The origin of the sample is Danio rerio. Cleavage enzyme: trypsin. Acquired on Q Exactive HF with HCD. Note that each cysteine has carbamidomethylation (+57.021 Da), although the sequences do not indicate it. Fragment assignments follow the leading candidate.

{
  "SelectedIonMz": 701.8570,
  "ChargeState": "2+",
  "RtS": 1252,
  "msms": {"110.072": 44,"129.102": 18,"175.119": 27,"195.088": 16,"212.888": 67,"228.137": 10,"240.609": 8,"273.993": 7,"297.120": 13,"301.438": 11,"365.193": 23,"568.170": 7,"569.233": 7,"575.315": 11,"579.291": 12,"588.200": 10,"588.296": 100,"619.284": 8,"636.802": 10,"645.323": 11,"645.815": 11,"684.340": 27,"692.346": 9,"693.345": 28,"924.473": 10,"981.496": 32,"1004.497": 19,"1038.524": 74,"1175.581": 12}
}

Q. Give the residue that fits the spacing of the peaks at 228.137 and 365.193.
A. Observed 137.056, residue mass 137.059, matched to histidine (H).

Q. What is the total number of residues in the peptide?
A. 13 residues in total.

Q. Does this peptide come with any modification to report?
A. Modifications to report: none.

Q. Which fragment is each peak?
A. 175.119 y1; 575.315 y5; 924.473 y8; 981.496 y9; 1038.524 y10; 1175.581 y11; 588.296 y11 2+; 645.323 y12 2+; 228.137 b2; 365.193 b3; 579.291 y11-H2O 2+; 636.802 y12-NH3 2+; 693.345 precursor-NH3 2+; 195.088 internal-HG; 110.072 imm. H

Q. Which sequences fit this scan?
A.
  LNHGGSYVALTDR: 99%

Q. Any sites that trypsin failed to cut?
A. The peptide contains none.

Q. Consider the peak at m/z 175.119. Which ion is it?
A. The peak at m/z 175.119 comes from y1, that is, the last residue (R), charge 1+.

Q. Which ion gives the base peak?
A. Ion: y11 2+. m/z: 588.296. Corresponds to the last 11 residues (HGGSYVALTDR), charge 2+.